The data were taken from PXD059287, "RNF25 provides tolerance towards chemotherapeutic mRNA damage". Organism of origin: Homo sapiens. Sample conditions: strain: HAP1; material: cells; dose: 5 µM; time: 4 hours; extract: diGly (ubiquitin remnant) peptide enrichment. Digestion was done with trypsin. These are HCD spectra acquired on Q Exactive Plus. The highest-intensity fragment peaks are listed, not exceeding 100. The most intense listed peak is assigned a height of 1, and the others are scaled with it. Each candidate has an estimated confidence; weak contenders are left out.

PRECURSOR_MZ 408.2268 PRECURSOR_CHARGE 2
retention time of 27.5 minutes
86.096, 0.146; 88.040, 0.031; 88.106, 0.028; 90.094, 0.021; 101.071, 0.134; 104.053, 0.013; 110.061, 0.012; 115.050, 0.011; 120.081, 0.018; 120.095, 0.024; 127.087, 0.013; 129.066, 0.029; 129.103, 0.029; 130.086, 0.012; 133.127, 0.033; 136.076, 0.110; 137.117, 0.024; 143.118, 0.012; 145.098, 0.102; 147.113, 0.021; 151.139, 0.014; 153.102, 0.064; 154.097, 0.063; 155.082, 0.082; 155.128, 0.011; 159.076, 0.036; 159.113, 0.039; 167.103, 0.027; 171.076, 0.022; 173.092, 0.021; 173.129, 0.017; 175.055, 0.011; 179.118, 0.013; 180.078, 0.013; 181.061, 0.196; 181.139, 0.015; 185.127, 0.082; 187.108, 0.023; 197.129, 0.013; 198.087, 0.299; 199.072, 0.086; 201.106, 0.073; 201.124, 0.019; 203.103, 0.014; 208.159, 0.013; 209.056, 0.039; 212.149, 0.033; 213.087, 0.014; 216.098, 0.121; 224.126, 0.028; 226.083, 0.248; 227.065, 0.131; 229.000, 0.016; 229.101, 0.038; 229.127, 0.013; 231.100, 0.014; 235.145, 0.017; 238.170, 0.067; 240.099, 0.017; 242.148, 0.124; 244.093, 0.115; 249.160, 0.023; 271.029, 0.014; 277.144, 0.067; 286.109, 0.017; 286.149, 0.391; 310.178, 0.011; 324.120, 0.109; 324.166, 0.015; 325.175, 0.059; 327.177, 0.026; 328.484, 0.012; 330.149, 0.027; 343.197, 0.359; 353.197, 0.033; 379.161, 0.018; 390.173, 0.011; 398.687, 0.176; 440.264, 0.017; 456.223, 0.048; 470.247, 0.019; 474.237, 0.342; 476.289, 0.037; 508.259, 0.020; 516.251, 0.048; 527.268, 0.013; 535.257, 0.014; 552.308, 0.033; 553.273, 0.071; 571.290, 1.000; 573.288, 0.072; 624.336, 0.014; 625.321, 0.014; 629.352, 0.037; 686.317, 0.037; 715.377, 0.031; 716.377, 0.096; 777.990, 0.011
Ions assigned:
imm. L/I	86.096
imm. D	88.040
y1-H2O	133.127
imm. Y	136.076
y1	151.139
a2	159.113
b2	187.108
y2	238.170
y3	353.197
y6	716.377
Interpretation: VSIYDSK(+4)
Est. probability: 0.80